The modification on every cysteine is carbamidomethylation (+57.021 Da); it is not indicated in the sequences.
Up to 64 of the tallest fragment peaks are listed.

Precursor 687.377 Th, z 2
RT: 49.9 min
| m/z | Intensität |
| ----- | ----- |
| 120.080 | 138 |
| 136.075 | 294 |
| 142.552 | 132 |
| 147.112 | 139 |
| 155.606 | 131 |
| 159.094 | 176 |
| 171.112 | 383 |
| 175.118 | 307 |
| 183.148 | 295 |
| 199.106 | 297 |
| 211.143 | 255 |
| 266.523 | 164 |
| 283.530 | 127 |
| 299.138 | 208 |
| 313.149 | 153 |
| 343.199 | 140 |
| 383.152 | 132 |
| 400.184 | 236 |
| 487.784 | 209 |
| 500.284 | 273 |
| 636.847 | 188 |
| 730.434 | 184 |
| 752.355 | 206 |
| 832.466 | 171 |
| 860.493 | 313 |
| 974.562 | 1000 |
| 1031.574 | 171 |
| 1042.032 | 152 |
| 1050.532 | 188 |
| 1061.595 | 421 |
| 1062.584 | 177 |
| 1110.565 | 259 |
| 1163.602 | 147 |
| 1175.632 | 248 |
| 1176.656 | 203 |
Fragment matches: 175.118: y1, 730.434: y6, 974.562: y8, 487.784: y8²⁺, 1061.595: y9, 1175.632: y10, 636.847: y11²⁺, 199.106: b2, 313.149: b3, 400.184: b4, 383.152: b4-NH3, 171.112: a2, 120.080: F immonium
Peptide candidates:
  TPNSPFTVEILR - 99%
Modified residues: none
Molecular formula: C62H100N16O19
Theoretical neutral mass: 1372.7351 Da
Intensity explained: 47%
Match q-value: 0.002
Protein's organism: Caenorhabditis elegans
Precursor neutral mass: 1372.739 Da
Residues the ladder does not order: P5-F6, T7-L11

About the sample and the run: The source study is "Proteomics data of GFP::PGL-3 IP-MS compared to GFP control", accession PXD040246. Sample source (organism): Caenorhabditis elegans. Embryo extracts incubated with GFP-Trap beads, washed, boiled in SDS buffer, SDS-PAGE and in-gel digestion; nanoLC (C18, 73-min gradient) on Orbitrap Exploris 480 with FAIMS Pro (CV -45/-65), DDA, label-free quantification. Sample details: material: embryos; treatment: heat stress (26 °C); extract: GFP-Trap immunoprecipitation. Enzymatic digestion was performed using trypsin. Setup: Orbitrap Exploris 480, HCD.